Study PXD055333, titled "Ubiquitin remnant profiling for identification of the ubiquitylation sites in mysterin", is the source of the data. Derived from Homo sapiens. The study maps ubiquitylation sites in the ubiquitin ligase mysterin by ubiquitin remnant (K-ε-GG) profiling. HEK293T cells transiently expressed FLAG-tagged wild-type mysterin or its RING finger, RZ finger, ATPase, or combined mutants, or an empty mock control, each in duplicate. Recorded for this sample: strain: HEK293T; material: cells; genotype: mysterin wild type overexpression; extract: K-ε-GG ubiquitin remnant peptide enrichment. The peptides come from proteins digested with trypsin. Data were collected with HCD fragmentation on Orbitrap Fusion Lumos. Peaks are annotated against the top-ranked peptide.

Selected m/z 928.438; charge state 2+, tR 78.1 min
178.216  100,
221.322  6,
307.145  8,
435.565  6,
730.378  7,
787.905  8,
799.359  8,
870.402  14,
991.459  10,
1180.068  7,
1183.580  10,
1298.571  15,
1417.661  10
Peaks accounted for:
  307.15 y2 +C[Carbamidomethyl]K
  799.36 y6
  870.40 y7 +A
  1183.58 y9 +AK[GG]
  1417.66 y11 +SF
Candidate peptides:
  GYFASFAK[GG]AYETVC[Carbamidomethyl]K - probable, 90%
Molecular formula: C85H122N20O25S | Share of listed intensity explained: 24% | Bonds covered: 5 of 14 | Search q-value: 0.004 | Source protein: E3 ubiquitin-protein ligase RNF213 (RNF213, Q63HN8) | Location: 2930-2944 | Measured neutral mass: 1854.861 Da | Peptide ends: one end was not made by the enzyme